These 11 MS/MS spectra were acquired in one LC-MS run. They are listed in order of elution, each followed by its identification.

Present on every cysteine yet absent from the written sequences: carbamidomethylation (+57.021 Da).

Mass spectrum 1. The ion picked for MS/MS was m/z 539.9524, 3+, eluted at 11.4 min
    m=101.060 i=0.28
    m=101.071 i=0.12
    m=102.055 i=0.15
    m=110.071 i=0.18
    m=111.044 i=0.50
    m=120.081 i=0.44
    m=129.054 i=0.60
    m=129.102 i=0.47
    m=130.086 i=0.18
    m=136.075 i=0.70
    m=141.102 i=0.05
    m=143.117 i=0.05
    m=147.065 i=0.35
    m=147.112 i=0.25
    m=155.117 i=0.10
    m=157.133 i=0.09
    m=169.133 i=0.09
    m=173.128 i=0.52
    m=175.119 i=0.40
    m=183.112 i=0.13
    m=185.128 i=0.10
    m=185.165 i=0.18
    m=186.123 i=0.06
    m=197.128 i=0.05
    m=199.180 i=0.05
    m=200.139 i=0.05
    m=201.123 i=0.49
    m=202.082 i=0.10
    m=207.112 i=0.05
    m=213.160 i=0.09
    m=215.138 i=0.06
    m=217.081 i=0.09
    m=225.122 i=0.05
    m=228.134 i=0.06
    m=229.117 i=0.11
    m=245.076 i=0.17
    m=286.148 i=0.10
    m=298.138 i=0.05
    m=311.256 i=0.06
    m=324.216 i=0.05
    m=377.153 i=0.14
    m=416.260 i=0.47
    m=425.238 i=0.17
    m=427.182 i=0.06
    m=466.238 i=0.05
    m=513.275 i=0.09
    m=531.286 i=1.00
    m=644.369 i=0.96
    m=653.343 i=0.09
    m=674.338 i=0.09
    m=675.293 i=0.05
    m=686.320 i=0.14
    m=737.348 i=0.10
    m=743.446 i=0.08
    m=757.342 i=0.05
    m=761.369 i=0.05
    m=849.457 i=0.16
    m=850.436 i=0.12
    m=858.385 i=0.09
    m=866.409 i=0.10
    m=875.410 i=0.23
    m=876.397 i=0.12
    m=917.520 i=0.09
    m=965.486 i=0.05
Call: SLKDTESNVLDLQR (99%)
Theoretical neutral mass: 1616.8370 Da; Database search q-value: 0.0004; Species: Dictyostelium discoideum; Precursor neutral mass: 1616.835 Da; Order taken from the database: S1-L2, K3-E6, L12-Q13
Fragment assignments: imm(Q) = 101.071; imm(E) = 102.055; a2+ = 173.128; y1+ = 175.119; b2-H2O+ = 183.112; b2+ = 201.123; y2-NH3+ = 286.148; y3+ = 416.260; y4-H2O+ = 513.275; y4+ = 531.286; y5+ = 644.369; b6+ = 674.338; y6+ = 743.446; b7+ = 761.369; b8-NH3+ = 858.385; b8+ = 875.410

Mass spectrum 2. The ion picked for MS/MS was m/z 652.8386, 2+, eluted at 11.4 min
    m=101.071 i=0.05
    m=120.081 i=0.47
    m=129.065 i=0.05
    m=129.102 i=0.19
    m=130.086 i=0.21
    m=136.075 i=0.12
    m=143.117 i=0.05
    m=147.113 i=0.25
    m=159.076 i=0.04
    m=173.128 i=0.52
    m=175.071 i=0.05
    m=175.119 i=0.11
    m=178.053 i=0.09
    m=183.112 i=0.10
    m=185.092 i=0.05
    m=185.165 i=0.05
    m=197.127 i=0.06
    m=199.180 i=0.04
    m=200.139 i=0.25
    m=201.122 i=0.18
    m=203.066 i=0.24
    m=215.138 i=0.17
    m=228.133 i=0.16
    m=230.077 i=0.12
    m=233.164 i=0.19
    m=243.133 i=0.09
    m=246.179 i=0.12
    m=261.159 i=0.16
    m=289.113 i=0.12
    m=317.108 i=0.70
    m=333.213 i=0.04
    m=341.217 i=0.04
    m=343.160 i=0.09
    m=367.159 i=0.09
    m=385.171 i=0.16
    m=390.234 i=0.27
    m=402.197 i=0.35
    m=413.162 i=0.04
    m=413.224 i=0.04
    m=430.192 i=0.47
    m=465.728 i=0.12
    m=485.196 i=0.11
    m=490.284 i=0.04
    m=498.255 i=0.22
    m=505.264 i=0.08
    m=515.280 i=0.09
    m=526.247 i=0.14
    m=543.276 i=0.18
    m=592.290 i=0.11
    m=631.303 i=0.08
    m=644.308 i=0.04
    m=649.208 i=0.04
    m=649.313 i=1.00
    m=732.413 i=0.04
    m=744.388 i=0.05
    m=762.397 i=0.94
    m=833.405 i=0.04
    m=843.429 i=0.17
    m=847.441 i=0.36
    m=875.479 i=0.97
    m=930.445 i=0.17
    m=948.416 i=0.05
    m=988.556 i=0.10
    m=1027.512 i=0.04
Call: SDNILLGSDGSVK (99%)
Theoretical neutral mass: 1303.6620 Da; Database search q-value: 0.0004; Species: Dictyostelium discoideum; Precursor neutral mass: 1303.663 Da; Order taken from the database: S1-D2
Fragment assignments: y1-H2O+ = 129.102; y1-NH3+ = 130.086; y1+ = 147.113; a2+ = 175.071; int. NI-CO = 200.139; b2+ = 203.066; int. NI = 228.133; int. DN = 230.077; y2+ = 246.179; a3+ = 289.113; b3+ = 317.108; y3+ = 333.213; int. NIL = 341.217; int. DNI = 343.160; y4+ = 390.234; a4+ = 402.197; b4-NH3+ = 413.162; b4+ = 430.192; y5+ = 505.264; a5+ = 515.280; b5-NH3+ = 526.247; b5+ = 543.276; y6+ = 592.290; y7-H2O+ = 631.303; y7+ = 649.313; y8-H2O+ = 744.388; y8+ = 762.397; y9+ = 875.479; y10+ = 988.556

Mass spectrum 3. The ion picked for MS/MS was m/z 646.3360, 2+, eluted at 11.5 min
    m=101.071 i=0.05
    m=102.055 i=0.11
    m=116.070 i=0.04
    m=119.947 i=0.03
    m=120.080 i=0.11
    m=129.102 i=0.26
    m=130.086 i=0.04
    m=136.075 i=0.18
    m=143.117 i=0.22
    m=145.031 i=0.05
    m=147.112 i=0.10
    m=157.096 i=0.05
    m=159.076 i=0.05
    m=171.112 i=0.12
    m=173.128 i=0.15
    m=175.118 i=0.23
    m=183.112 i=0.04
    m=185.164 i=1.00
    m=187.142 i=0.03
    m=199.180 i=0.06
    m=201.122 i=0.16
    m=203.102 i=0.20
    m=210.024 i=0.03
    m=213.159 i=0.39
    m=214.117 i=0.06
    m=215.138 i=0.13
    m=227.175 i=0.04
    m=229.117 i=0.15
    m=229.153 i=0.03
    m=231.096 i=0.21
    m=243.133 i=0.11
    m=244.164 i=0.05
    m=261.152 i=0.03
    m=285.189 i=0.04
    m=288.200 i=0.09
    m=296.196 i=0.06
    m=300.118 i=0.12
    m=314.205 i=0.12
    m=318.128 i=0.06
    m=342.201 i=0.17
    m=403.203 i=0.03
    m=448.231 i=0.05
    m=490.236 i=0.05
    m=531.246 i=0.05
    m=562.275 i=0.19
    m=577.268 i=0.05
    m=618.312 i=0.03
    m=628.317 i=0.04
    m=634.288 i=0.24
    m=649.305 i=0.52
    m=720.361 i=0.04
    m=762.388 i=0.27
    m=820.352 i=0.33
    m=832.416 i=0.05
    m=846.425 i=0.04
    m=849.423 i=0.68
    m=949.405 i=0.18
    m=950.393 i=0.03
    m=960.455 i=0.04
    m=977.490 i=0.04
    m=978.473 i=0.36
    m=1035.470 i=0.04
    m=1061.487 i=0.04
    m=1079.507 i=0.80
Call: LVTESLSNCLR (99%)
Theoretical neutral mass: 1290.6602 Da; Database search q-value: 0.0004; Species: Dictyostelium discoideum; Precursor neutral mass: 1290.657 Da; Order taken from the database: L1-V2
Fragment assignments: imm(E) = 102.055; int. VT-CO = 173.128; y1+ = 175.118; int. VT-H2O = 183.112; a2+ = 185.164; int. VT = 201.122; int. TE-CO = 203.102; b2+ = 213.159; int. TE = 231.096; y2+ = 288.200; b3-H2O+ = 296.196; int. TES-H2O = 300.118; b3+ = 314.205; int. TES = 318.128; y3+ = 448.231; y9-H2O++ = 531.246; y4+ = 562.275; y5+ = 649.305; y6+ = 762.388; y7+ = 849.423; y8-H2O+ = 960.455; y8+ = 978.473; y9-H2O+ = 1061.487; y9+ = 1079.507

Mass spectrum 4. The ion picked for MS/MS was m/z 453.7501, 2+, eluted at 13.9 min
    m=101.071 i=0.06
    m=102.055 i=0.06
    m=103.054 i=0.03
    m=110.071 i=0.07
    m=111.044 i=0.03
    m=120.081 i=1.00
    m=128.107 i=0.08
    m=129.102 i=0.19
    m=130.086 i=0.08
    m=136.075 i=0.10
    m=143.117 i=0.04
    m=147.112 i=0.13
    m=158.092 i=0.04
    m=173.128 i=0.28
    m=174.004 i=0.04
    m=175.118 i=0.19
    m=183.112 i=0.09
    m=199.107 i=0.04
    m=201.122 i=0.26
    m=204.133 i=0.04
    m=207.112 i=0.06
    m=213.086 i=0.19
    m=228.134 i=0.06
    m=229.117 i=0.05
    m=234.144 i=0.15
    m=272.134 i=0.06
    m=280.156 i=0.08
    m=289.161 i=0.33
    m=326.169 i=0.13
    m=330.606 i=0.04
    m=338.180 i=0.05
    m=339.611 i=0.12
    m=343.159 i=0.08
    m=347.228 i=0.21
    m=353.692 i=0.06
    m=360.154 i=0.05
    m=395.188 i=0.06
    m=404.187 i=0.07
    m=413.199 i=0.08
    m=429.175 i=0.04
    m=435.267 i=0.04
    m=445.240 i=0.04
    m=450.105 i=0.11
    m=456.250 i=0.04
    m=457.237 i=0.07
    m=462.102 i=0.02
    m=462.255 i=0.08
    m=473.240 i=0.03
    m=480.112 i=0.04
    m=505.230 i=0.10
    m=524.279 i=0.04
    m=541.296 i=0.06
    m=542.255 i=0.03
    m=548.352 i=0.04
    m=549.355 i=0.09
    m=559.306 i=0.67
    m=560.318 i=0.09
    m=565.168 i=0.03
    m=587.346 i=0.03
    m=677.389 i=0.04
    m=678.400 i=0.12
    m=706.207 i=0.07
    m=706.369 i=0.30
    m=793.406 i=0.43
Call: ISFPDLSK (99%)
Theoretical neutral mass: 905.4858 Da; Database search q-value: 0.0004; Species: Dictyostelium discoideum; Precursor neutral mass: 905.486 Da; Order taken from the database: none
Fragment assignments: imm(F) = 120.081; y1-H2O+ = 129.102; y1-NH3+ = 130.086; y1+ = 147.112; a2+ = 173.128; b2-H2O+ = 183.112; b2+ = 201.122; int. PD = 213.086; int. DL = 229.117; y2+ = 234.144; y5++ = 280.156; int. PDL = 326.169; y3+ = 347.228; y6++ = 353.692; int. FPD = 360.154; int. PDLS = 413.199; b4+ = 445.240; y4+ = 462.255; int. FPDL = 473.240; y5-H2O+ = 541.296; b5-H2O+ = 542.255; y5+ = 559.306; y6+ = 706.369; y7+ = 793.406

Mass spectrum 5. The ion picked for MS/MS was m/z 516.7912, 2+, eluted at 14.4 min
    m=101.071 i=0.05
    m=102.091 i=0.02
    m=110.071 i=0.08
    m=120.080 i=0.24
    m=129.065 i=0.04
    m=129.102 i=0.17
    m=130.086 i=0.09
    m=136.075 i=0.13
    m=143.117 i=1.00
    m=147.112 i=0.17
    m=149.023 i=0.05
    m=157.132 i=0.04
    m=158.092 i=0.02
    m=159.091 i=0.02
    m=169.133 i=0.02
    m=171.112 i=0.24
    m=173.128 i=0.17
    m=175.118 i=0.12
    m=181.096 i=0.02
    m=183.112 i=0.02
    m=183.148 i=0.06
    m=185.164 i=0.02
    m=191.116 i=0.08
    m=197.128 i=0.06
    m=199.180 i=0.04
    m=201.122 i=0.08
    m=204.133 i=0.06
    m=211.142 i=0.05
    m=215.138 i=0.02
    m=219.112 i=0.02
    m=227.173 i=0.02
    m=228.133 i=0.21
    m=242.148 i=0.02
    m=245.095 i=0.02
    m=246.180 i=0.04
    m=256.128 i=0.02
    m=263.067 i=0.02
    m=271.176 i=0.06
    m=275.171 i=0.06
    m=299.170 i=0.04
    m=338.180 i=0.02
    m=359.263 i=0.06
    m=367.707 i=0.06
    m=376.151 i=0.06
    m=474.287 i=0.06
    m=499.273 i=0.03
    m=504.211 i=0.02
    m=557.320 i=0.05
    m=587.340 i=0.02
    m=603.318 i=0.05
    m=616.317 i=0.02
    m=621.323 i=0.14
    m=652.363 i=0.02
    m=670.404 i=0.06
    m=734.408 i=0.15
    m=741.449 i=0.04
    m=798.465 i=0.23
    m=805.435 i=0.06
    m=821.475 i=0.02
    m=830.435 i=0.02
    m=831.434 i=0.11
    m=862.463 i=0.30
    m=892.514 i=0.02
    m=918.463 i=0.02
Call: GLGAIM(ox)DLVK (99%)
Theoretical neutral mass: 1031.5685 Da; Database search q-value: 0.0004; Species: Dictyostelium discoideum; Precursor neutral mass: 1031.568 Da; Order taken from the database: G1-L2
Fragment assignments: int. GA-CO = 101.071; int. GA = 129.065; y1-H2O+ = 129.102; y1-NH3+ = 130.086; a2+ = 143.117; y1+ = 147.112; b2+ = 171.112; b3+ = 228.133; int. LGA = 242.148; y2+ = 246.180; int. M(ox)D = 263.067; a4+ = 271.176; b4+ = 299.170; y3+ = 359.263; y6++ = 367.707; int. IM(ox)D = 376.151; y4+ = 474.287; y5-H2O+ = 603.318; y5+ = 621.323; y6-CH4SO+ = 670.404; y6+ = 734.408; y7-CH4SO+ = 741.449; y8-CH4SO+ = 798.465; y7+ = 805.435; y8+ = 862.463

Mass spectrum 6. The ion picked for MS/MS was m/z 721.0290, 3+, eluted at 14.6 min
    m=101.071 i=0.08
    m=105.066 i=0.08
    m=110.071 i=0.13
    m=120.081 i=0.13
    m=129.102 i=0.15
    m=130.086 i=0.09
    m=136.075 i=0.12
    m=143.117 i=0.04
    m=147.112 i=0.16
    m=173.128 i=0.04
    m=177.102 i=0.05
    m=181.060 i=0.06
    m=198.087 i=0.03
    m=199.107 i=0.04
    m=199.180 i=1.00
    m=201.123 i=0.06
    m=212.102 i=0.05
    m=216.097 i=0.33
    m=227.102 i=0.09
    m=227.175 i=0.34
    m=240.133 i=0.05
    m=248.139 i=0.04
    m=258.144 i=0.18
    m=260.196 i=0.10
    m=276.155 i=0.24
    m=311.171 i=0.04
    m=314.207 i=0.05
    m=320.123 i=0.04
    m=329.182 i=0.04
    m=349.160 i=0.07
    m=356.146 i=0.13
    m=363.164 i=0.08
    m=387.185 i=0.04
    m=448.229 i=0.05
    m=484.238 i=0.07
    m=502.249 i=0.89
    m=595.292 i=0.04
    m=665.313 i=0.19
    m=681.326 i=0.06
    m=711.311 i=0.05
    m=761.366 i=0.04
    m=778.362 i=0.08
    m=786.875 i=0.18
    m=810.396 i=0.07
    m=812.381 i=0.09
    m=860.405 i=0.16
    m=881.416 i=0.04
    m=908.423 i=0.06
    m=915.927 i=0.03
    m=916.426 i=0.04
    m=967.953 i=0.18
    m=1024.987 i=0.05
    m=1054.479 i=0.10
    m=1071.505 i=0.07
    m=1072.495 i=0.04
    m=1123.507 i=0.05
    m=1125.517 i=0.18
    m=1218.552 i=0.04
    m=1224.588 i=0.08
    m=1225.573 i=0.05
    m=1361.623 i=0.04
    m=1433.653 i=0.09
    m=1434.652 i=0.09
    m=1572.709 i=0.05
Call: LLSQFPNHVANQFYPEEK (99%)
Theoretical neutral mass: 2160.0640 Da; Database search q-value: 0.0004; Species: Dictyostelium discoideum; Precursor neutral mass: 2160.065 Da; Order taken from the database: P6-N7, N11-Q12, P15-E16
Fragment assignments: imm(Q) = 101.071; imm(H) = 110.071; imm(F) = 120.081; y1-H2O+ = 129.102; y1-NH3+ = 130.086; imm(Y) = 136.075; y1+ = 147.112; int. LS-CO = 173.128; int. SQ-H2O = 198.087; int. PE-CO = 199.107; a2+ = 199.180; int. LS = 201.123; int. PN = 212.102; int. SQ = 216.097; int. PE = 227.102; b2+ = 227.175; y2-H2O+ = 258.144; y2+ = 276.155; int. LSQ-H2O = 311.171; b3+ = 314.207; int. LSQ = 329.182; int. PNH = 349.160; int. PEE = 356.146; int. SQF = 363.164; y3-H2O+ = 387.185; int. PNHV = 448.229; y4-H2O+ = 484.238; y4+ = 502.249; y5+ = 665.313; y11++ = 681.326; y13-NH3++ = 778.362; y13++ = 786.875; y6+ = 812.381; y14++ = 860.405; y15-NH3++ = 915.927; y15-NH3++ M+1 = 916.426; y16++ = 967.953; y8+ = 1054.479; y9+ = 1125.517; y10+ = 1224.588

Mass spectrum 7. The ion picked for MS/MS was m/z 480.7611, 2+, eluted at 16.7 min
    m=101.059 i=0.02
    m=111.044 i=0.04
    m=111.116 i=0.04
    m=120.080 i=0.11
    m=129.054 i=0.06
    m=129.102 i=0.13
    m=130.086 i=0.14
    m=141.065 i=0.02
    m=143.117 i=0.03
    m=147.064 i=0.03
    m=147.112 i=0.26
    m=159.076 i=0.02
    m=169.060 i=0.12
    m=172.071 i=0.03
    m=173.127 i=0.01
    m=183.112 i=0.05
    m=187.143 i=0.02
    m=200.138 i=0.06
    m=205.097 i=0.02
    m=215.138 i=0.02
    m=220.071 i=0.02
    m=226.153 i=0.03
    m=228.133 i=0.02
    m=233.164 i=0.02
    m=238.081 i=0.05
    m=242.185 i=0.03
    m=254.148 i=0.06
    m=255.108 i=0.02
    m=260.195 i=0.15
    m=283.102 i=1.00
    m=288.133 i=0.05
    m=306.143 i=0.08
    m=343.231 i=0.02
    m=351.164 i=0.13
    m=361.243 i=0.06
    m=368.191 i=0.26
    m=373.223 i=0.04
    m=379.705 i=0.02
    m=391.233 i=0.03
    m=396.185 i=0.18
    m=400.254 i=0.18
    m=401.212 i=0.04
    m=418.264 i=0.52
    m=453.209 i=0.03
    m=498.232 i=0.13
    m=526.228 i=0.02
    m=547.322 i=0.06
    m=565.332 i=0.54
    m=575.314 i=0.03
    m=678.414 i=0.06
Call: (pyro)-QGNLFGTIK (99%)
Theoretical neutral mass: 959.5076 Da; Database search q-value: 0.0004; Species: Dictyostelium discoideum; Precursor neutral mass: 959.508 Da; Order taken from the database: Q1-G2
Fragment assignments: imm(F) = 120.080; y1-H2O+ = 129.102; y1-NH3+ = 130.086; a2+ = 141.065; y1+ = 147.112; int. GT = 159.076; b2+ = 169.060; int. GN = 172.071; int. TI-CO = 187.143; int. NL-CO = 200.138; int. FG = 205.097; int. TI = 215.138; int. NL = 228.133; y2-H2O+ = 242.185; a3+ = 255.108; y2+ = 260.195; b3+ = 283.102; int. FGT-H2O = 288.133; int. FGT = 306.143; y3-H2O+ = 343.231; y3+ = 361.243; a4+ = 368.191; b4+ = 396.185; y4-H2O+ = 400.254; y4+ = 418.264; b5-NH3+ = 526.228; y5-H2O+ = 547.322; y5+ = 565.332; y6+ = 678.414

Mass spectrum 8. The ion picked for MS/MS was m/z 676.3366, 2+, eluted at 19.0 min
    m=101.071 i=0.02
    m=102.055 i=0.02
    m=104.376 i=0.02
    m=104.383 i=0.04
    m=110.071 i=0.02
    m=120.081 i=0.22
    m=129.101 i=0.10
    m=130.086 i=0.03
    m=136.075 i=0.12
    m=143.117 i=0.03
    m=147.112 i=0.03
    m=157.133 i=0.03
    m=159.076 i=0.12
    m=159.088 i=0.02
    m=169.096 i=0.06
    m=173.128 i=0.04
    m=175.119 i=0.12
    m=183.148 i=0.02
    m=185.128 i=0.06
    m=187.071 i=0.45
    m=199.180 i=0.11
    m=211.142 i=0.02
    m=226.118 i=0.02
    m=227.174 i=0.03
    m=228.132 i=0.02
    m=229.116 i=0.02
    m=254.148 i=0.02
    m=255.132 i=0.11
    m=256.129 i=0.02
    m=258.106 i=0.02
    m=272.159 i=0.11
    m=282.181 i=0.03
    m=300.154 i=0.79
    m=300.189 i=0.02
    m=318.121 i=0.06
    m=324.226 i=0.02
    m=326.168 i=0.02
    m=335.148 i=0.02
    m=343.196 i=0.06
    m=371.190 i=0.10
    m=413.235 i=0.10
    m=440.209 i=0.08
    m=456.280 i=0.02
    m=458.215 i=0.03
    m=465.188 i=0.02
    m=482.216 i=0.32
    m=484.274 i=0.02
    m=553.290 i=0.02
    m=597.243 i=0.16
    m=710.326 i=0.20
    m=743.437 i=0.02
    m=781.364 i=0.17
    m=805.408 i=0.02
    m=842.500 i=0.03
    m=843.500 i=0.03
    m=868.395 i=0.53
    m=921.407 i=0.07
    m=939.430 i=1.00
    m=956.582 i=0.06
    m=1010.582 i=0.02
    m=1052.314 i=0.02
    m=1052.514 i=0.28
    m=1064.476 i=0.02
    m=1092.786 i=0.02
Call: DALIASALDFCR (99%)
Theoretical neutral mass: 1350.6602 Da; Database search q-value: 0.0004; Species: Dictyostelium discoideum; Precursor neutral mass: 1350.659 Da; Order taken from the database: D1-A2
Fragment assignments: imm(F) = 120.081; int. AL-CO = 157.133; a2+ = 159.076; y1+ = 175.119; int. AL = 185.128; b2+ = 187.071; int. LI-CO = 199.180; int. LI = 227.174; int. LD = 229.116; a3+ = 272.159; b3+ = 300.154; y2-NH3+ = 318.121; y2+ = 335.148; int. IASA = 343.196; b4+ = 413.235; a5+ = 456.280; y3-NH3+ = 465.188; y3+ = 482.216; b5+ = 484.274; b6-H2O+ = 553.290; y4+ = 597.243; y5+ = 710.326; y6+ = 781.364; y7+ = 868.395; y8+ = 939.430; y9+ = 1052.514

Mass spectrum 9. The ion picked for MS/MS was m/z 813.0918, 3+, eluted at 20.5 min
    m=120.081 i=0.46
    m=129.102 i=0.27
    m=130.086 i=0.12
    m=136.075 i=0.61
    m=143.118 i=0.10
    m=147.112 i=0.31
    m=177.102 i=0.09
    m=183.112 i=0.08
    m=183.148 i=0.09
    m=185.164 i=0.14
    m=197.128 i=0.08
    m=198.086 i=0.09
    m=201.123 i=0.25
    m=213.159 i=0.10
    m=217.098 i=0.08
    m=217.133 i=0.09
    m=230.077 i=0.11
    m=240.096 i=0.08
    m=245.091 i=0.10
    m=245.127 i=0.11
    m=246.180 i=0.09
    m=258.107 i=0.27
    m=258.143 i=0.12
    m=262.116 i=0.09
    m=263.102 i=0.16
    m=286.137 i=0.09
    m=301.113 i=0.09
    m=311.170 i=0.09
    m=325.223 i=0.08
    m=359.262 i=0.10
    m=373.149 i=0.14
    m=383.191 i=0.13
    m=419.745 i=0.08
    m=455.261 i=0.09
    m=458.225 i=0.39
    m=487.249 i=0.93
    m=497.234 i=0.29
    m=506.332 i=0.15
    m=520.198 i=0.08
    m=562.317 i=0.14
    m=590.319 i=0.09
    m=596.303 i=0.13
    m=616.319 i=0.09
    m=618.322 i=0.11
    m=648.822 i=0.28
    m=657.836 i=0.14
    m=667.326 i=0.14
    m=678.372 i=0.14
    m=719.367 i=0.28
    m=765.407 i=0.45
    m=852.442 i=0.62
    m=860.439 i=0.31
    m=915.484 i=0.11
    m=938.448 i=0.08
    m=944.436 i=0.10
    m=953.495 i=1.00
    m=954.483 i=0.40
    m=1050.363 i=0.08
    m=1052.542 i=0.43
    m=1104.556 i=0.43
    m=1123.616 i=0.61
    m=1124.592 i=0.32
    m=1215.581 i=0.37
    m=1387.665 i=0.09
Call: VGTISFNPVADNVAVTSSGDFLVK (98%)
Theoretical neutral mass: 2436.2537 Da; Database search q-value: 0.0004; Species: Dictyostelium discoideum; Precursor neutral mass: 2436.254 Da; Order taken from the database: V1-T3, I4-N7, P8-V9, A10-N12, V13-A14, G19-D20
Fragment assignments: imm(F) = 120.081; a2+ = 129.102; y1-NH3+ = 130.086; y1+ = 147.112; int. IS-H2O = 183.112; int. LV-CO = 185.164; int. PV = 197.128; int. IS = 201.123; int. LV = 213.159; int. DN = 230.077; y2+ = 246.180; b3+ = 258.143; int. FN = 262.116; int. DF = 263.102; int. VAD = 286.137; int. ADN = 301.113; int. NPV = 311.170; y3+ = 359.262; int. PVAD = 383.191; int. PVADN = 497.234; y4+ = 506.332; int. PVADNV = 596.303; y6+ = 678.372; b7+ = 719.367; y7+ = 765.407; y8+ = 852.442; b9+ = 915.484; y9+ = 953.495; y10+ = 1052.542; b12+ = 1215.581

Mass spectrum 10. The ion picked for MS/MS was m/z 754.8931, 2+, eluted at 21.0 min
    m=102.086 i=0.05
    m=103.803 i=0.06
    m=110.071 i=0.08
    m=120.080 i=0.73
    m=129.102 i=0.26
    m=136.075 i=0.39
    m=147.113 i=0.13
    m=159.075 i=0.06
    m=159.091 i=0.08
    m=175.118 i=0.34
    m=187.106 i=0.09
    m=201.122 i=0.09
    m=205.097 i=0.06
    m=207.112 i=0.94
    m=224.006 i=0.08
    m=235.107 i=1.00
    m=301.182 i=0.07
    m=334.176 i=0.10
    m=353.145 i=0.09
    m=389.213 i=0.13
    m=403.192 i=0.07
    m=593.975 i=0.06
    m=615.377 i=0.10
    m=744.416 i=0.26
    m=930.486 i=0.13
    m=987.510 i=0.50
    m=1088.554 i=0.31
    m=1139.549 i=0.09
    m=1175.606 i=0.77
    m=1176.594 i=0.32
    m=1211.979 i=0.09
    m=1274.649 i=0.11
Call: SFVSTGWELIVDR (99%)
Theoretical neutral mass: 1507.7671 Da; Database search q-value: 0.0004; Species: Dictyostelium discoideum; Precursor neutral mass: 1507.772 Da; Order taken from the database: S1-F2, V11-D12
Fragment assignments: imm(F) = 120.080; int. TG = 159.075; imm(W) = 159.091; y1+ = 175.118; int. VS = 187.106; a2+ = 207.112; b2+ = 235.107; b3+ = 334.176; y3+ = 389.213; b4-H2O+ = 403.192; y5+ = 615.377; y6+ = 744.416; y7+ = 930.486; y8+ = 987.510; y9+ = 1088.554; y10+ = 1175.606; y11+ = 1274.649

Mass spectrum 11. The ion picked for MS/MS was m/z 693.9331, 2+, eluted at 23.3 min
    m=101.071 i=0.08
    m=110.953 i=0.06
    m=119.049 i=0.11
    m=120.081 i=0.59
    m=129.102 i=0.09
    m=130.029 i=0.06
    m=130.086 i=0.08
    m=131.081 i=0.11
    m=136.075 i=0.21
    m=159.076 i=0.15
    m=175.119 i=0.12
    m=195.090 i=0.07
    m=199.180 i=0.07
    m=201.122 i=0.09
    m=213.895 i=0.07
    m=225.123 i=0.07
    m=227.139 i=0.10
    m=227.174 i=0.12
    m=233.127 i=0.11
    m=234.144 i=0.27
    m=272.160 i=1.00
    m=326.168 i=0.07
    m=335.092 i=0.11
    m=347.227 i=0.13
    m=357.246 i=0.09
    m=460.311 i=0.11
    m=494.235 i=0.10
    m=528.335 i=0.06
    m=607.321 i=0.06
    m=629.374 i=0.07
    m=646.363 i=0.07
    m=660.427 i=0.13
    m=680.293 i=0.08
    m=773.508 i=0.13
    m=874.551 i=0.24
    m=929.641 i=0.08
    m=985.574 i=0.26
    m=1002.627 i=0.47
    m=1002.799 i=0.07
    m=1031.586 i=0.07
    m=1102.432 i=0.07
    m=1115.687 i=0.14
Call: SAILQTLSLLISK (99%)
Theoretical neutral mass: 1385.8494 Da; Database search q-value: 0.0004; Species: Dictyostelium discoideum; Precursor neutral mass: 1385.852 Da; Order taken from the database: S1-A2, S8-L9, S12-K13
Fragment assignments: imm(Q) = 101.071; y1-H2O+ = 129.102; y1-NH3+ = 130.086; a2+ = 131.081; b2+ = 159.076; int. IL-CO = 199.180; int. LS = 201.122; int. IL = 227.174; y2+ = 234.144; b3+ = 272.160; y3+ = 347.227; y4+ = 460.311; y6+ = 660.427; y7+ = 773.508; y8+ = 874.551; y9+ = 1002.627; y10+ = 1115.687

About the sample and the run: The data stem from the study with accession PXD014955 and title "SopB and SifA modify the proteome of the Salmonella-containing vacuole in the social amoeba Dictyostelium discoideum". Organisms in this study: Dictyostelium discoideum and Salmonella enterica subsp. enterica serovar Typhimurium str. 14028S. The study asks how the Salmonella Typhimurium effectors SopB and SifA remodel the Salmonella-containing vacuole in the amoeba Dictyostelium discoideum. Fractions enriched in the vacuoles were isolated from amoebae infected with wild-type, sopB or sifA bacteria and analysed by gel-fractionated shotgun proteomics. Vacuole-enriched fractions run on NuPAGE 4-12% gel, each lane cut into 10 slices, reduced, alkylated, in-gel trypsin digestion, C18 desalting; nano-LC (EASY-nLC 1000, 15 cm C18, 30 min gradient) on Q Exactive Plus, DDA top-10 HCD. Conditions of this sample: fraction: gel slice 3. Digested with trypsin. The technique used to fragment the peptides was HCD.